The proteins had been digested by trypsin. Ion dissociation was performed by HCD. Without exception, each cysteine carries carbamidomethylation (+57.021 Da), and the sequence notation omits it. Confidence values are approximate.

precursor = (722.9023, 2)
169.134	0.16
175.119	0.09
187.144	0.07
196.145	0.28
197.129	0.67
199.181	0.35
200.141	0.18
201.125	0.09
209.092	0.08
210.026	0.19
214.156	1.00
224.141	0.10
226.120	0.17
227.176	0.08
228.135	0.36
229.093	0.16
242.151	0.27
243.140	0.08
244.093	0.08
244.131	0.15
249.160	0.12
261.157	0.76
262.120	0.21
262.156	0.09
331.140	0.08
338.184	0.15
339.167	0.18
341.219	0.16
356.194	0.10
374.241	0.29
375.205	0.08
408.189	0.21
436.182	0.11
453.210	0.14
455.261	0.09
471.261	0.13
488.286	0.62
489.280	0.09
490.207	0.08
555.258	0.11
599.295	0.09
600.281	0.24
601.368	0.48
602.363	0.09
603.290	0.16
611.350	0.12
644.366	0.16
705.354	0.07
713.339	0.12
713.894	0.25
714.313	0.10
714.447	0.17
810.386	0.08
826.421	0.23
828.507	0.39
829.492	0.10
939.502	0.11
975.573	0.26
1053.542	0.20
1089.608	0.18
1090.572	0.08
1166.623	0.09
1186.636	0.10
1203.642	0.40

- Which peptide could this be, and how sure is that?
  QINNFNIININK
Reliability: 0.99

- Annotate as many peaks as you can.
  214.156  a2
261.157  y2
488.286  y4
601.368  y5
1203.642  y10
228.135  internal-IN
199.181  internal-II-CO
374.241  y3
242.151  b2
975.573  y8
713.894  p-H2O^2
600.281  b5-NH3
826.421  b7-H2O
262.120  internal-NF
1053.542  b9-H2O
1089.608  y9
200.141  internal-IN-CO
339.167  b3-NH3
714.447  y6
229.093  internal-NN
341.219  internal-NII
338.184  b3-H2O
244.131  y2-NH3
453.210  b4-NH3
471.261  y4-NH3
713.339  b6-H2O
939.502  b8-H2O
356.194  b3
1186.636  y10-NH3
224.141  b2-H2O
455.261  internal-NIIN
599.295  b5-H2O
375.205  internal-FNI
490.207  internal-NNFN
227.176  internal-II

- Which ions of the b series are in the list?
  b2 and b3.

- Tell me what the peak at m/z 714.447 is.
  The ion y6 gives the peak at m/z 714.447; it corresponds to the last 6 residues (IININK), charge 1+.

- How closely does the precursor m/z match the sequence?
  The mass error is +4.6 ppm, as the calculated m/z is 722.8990.

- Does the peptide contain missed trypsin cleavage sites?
  It has none.